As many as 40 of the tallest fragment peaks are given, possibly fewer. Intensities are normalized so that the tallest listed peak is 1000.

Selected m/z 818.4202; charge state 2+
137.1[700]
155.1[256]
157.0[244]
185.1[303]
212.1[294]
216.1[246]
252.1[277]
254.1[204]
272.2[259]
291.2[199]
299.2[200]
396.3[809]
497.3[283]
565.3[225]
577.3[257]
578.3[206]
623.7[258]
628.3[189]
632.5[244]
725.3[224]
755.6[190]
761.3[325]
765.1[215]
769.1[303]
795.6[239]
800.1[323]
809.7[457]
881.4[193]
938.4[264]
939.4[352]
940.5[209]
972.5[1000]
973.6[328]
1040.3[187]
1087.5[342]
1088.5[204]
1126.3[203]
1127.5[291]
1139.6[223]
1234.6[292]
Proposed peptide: VSSQFDPNK(+8)QTPSGK(+8) (confidence 99%)
Monoisotopic mass: 1634.8235 Da; Backbone bonds with an ion: 10 of 14; From protein: Exosome complex component 10 (EXOSC10, Q01780); Organism: Homo sapiens; Precursor neutral mass: 1634.826 Da; Order taken from the database: S3-Q4, P7-Q10
Fragment annotation:
972.5  y9
396.3  y4
137.1  y1-H2O
809.7  parent-H2O 2+
1087.5  y10
973.6  y9 isotope
761.3  b7 or y7
769.1  y14 2+
212.1  y2
1234.6  y11
497.3  y5
155.1  y1
725.3  y13 2+
1139.6  b10
1088.5  y10 isotope
299.2  y3

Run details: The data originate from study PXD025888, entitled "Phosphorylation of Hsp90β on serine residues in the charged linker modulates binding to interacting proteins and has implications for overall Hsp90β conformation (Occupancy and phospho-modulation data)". Biological source: Homo sapiens. Instrument: Orbitrap Fusion. MS2 resolution: low (0.5 m/z tolerance).